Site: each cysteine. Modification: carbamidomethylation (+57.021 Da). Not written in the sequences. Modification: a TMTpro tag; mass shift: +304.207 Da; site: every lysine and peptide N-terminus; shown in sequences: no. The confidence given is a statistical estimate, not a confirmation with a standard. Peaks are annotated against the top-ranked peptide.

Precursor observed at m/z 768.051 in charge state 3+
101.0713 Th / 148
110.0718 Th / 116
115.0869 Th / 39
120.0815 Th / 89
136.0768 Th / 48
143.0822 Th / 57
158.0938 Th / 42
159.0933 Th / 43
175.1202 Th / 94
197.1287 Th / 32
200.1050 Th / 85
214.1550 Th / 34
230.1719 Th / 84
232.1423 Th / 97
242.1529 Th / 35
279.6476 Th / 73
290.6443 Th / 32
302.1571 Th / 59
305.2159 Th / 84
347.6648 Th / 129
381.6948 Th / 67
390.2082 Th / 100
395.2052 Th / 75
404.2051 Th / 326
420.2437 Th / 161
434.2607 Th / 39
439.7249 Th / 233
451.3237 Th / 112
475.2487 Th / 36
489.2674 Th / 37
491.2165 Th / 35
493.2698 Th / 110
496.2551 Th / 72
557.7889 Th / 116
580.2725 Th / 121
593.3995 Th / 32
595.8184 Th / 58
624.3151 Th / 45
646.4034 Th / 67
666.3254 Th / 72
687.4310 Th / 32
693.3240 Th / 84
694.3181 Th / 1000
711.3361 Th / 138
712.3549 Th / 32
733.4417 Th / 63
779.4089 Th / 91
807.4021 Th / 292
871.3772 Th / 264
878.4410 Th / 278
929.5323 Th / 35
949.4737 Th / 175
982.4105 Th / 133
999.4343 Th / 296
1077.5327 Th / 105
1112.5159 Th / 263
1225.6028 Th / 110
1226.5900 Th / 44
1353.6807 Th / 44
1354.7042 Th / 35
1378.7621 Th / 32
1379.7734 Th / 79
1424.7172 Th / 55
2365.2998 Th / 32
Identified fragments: 175.1202 (y1+ +R) | 232.1423 (y2+ +G) | 395.2052 (y3+ +Y) | 496.2551 (y4+ +T) | 624.3151 (y5+ +Q) | 711.3361 (y6+ +S) | 871.3772 (y7+ +C) | 999.4343 (y8+ +Q) | 1112.5159 (y9+ +L) | 1225.6028 (y10+ +L) | 1353.6807 (y11+ +Q) | 1424.7172 (y12+ +A) | 420.2437 (b1+ +D) | 580.2725 (b2+ +C) | 694.3181 (b3+ +N) | 807.4021 (b4+ +L) | 878.4410 (b5+ +A) | 949.4737 (b6+ +A) | 1077.5327 (b7+ +Q) | 158.0938 (y1-NH3+) | 693.3240 (y6-H2O+) | 347.6648 (y6-NH3++) | 982.4105 (y8-NH3+) | 491.2165 (y8-H2O++) | 666.3254 (a3+) | 779.4089 (a4+) | 115.0869 (AA-CO internal) | 143.0822 (AA internal) | 200.1050 (AQ internal) | 214.1550 (QL-CO internal) | 242.1529 (QL internal) | 101.0713 (imm. Q) | 136.0768 (imm. Y) | 305.2159 (whole tag)
Peptide matches: {"DCNLAAQLLQCSQTYGR": "firm"}
Modified residues: only the fixed ones; Intensity explained: 68%; Bonds covered: 16 of 16; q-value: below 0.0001; Observed mass: 2301.131 Da; Order taken from the database: none

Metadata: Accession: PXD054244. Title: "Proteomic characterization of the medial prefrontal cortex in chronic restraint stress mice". Source species: Mus musculus. Experimental condition: material: medial prefrontal cortex. Protease used: trypsin. The spectra were recorded on Orbitrap Fusion Lumos.